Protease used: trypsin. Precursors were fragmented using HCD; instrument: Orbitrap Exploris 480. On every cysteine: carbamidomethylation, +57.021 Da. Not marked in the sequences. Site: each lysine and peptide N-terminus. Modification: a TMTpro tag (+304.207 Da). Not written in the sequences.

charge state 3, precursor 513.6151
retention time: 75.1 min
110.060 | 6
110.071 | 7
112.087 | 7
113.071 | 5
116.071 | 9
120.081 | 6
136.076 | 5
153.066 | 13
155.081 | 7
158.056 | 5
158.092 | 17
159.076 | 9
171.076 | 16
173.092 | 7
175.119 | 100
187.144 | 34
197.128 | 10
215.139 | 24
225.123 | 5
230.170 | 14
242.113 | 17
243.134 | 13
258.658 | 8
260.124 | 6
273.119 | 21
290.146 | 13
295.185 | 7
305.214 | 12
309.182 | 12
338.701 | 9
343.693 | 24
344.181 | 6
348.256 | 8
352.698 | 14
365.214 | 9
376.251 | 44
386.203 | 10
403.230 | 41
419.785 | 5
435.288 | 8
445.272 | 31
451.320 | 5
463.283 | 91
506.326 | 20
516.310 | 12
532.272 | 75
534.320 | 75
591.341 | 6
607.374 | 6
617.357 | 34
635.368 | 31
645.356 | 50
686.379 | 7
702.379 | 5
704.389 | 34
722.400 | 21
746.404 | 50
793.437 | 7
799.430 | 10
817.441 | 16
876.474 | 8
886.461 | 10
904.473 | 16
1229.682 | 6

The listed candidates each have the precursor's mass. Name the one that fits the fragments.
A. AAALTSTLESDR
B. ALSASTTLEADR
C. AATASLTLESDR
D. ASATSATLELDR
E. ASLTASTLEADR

D, i.e. ASATSATLELDR.

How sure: 99%
Peak assignments: 112.087 -> immonium R-NH3, 155.081 -> int. AT-H2O, 158.092 -> y1-NH3, 159.076 -> int. SA, 173.092 -> int. AT, 175.119 -> y1, 187.144 -> int. TL-CO, 197.128 -> int. TL-H2O, 215.139 -> int. TL, 225.123 -> int. LE-H2O, 242.113 -> int. SAT-H2O, 243.134 -> int. LE, 260.124 -> int. SAT, 273.119 -> y2-NH3, 290.146 -> y2, 305.214 -> tag ion, 344.181 -> int. TLE, 348.256 -> a1, 376.251 -> b1, 386.203 -> y3-NH3, 403.230 -> y3, 435.288 -> a2, 445.272 -> b2-H2O, 463.283 -> b2, 506.326 -> a3, 516.310 -> b3-H2O, 532.272 -> y4, 534.320 -> b3, 607.374 -> a4, 617.357 -> b4-H2O, 635.368 -> b4, 645.356 -> y5, 704.389 -> b5-H2O, 722.400 -> b5, 746.404 -> y6, 793.437 -> b6, 799.430 -> y7-H2O, 817.441 -> y7, 876.474 -> b7-H2O, 886.461 -> y8-H2O, 904.473 -> y8